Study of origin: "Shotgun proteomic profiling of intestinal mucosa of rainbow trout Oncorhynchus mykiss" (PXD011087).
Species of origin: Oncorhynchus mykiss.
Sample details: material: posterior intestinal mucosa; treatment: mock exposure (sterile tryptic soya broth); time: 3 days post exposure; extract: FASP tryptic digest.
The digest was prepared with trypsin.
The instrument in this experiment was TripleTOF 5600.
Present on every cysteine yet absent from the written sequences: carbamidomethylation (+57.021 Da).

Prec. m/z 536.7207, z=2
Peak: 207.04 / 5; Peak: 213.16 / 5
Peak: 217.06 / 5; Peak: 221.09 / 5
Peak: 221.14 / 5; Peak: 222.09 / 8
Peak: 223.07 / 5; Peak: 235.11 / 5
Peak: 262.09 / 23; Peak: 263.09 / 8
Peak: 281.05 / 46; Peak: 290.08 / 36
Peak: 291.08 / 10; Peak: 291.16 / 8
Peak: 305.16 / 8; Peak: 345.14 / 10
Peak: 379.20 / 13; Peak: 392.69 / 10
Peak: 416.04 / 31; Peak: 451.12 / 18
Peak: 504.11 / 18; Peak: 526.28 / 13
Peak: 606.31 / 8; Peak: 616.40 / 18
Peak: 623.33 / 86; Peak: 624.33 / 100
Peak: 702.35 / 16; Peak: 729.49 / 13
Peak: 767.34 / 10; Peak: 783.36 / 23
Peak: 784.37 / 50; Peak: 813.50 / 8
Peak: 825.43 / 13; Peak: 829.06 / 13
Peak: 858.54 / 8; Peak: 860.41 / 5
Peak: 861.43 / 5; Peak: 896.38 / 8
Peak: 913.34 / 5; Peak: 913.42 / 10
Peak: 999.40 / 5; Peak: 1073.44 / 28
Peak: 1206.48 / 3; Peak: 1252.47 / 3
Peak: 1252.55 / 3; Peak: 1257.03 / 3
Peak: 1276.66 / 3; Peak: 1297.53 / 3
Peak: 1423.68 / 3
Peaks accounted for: 379.20 is y3 +GFR, 526.28 is y4 +F, 623.33 is y5 +P, 783.36 is y6 +C, 290.08 is b2 +CE, 305.16 is y2-17, 262.09 is a2
Call: CECPFGFR (prob. 98%)
Modified residues: only the fixed ones
Explained intensity: 27%
Backbone bonds with an ion: 4 of 7
Protein match: Fibrillin 1 (FBN1, A0A8K9X9E6)
Location: 2134-2141
Measured neutral mass: 1071.427 Da